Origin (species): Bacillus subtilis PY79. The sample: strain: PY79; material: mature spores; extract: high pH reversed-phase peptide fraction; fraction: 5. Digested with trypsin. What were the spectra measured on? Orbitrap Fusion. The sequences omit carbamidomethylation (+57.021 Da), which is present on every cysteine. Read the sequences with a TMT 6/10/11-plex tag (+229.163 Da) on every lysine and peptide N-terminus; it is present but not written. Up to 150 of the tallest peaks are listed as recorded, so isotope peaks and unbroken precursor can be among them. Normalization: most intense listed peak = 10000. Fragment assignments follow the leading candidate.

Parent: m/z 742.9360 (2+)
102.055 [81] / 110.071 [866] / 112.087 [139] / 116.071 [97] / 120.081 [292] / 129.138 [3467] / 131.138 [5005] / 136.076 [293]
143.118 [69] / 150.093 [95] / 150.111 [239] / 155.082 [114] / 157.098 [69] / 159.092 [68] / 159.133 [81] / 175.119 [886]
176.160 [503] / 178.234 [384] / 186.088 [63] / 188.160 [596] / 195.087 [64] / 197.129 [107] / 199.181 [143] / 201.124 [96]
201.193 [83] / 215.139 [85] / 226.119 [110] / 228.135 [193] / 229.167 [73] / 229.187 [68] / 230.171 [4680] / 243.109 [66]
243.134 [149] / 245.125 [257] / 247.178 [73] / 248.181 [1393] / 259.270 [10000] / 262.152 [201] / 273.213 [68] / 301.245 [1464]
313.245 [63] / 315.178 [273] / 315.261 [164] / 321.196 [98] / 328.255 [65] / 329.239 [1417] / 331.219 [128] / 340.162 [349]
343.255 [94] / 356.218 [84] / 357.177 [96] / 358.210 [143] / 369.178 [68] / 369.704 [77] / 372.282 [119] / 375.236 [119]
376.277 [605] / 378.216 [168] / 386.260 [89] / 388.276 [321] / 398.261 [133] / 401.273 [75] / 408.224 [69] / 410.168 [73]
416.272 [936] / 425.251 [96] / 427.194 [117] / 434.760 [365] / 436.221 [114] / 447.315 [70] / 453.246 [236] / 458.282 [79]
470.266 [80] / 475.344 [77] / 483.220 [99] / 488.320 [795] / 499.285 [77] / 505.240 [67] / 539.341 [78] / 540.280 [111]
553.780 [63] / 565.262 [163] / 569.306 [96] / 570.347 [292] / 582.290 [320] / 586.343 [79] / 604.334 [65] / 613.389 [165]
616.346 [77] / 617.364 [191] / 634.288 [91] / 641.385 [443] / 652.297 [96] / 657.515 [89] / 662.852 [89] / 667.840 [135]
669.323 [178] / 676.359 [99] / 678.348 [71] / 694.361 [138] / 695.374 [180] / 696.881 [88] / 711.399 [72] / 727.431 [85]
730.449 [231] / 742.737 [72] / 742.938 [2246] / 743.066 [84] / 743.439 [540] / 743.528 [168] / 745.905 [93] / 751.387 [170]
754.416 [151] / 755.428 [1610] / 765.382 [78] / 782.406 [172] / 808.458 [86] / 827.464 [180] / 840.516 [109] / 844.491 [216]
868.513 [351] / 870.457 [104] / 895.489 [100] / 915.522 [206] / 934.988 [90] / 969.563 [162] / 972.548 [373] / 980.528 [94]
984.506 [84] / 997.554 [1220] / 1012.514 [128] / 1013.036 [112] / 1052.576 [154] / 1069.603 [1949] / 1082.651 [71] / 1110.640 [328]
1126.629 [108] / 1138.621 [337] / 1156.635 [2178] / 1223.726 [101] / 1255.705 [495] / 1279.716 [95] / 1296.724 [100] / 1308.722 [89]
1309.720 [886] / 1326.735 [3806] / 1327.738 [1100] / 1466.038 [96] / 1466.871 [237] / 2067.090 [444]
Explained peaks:
175.119  y1 +R
262.152  y2 +S
375.236  y3 +L
488.320  y4 +L
617.364  y5 +E
730.449  y6 +L
844.491  y7 +N
915.522  y8 +A
972.548  y9 +G
1069.603  y10 +P
1156.635  y11 +S
329.239  b1 +V
416.272  b2 +S
570.347  b4 +PG
641.385  b5 +A
755.428  b6 +N
868.513  b7 +L
997.554  b8 +E
1110.640  b9 +L
1223.726  b10 +L
245.125  y2-17
358.210  y3-17
827.464  y7-17
1052.576  y10-17
1138.621  y11-18
398.261  b2-18
980.528  b8-17
301.245  a1
388.276  a2
613.389  a5
727.431  a6
840.516  a7
969.563  a8
1082.651  a9
742.938  precursor^2
226.119  int PGA
243.109  int GAN
340.162  int PGAN
356.218  int LEL
357.177  int NLE
453.246  int PGANL
470.266  int NLEL
582.290  int PGANLE
102.055  imm E
112.087  imm R-17
230.171  tag ion
129.138  tag reporter
131.138  tag reporter
743.439  precursor^2 iso1
Potential peptides: {"VSPGANLELLSR": "99%"}
Calculated mass: 1483.8561 Da
Explained intensity: 53%
Bonds covered: 11 of 11
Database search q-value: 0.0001
Protein: Uncharacterized protein YflK (yflK, O34542)
Protein positions: 158-169
Taxon: Bacillus subtilis
Measured neutral mass: 1483.857 Da
Order taken from the database: none